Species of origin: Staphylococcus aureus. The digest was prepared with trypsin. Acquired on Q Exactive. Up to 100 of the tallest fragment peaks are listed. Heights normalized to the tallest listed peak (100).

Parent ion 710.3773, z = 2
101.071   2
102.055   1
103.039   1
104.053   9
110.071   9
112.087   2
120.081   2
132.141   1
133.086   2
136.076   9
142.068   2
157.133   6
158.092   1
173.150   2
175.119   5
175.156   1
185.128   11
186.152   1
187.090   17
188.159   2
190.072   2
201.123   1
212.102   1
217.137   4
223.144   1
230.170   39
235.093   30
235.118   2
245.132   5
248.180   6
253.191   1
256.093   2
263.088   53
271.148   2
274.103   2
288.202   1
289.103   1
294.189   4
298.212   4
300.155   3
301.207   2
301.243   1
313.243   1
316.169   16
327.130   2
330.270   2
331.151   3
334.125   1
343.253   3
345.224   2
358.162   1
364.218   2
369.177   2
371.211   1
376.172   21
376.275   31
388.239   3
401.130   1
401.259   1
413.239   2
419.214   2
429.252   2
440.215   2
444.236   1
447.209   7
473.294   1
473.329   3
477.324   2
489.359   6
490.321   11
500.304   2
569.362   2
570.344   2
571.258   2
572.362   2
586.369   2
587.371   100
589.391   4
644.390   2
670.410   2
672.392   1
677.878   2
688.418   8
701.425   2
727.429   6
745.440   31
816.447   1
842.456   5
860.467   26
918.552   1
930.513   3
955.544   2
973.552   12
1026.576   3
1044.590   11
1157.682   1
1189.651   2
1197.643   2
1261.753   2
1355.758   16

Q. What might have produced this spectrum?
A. MMIALDGTPNK[+229.1629] (99%)

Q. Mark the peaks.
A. 104.053 imm. M, 157.133 internal IA-28, 185.128 internal IA, 212.102 internal PN, 217.137 internal MI-28, 230.170 cleaved tag, 235.093 a2, 245.132 internal MI, 256.093 internal DGT-18, 263.088 b2, 274.103 internal DGT, 298.212 internal IAL, 300.155 internal ALD, 316.169 internal MIA, 358.162 b3-18, 364.218 y5-18^2, 376.172 b3, 376.275 y1, 413.239 internal IALD, 419.214 a4, 429.252 internal MIAL, 447.209 b4, 473.294 y2-17, 490.321 y2, 569.362 y3-18, 570.344 y3-17, 587.371 y3, 670.410 y4-18, 688.418 y4, 727.429 y5-18, 745.440 y5, 842.456 y6-18, 860.467 y6, 955.544 y7-18, 973.552 y7, 1026.576 y8-18, 1044.590 y8, 1157.682 y9

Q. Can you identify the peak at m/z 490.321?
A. The ion observed at m/z 490.321 is y2. It represents the last 2 residues (NK), charge 1+.

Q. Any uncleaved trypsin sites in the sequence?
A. Missed sites: 0.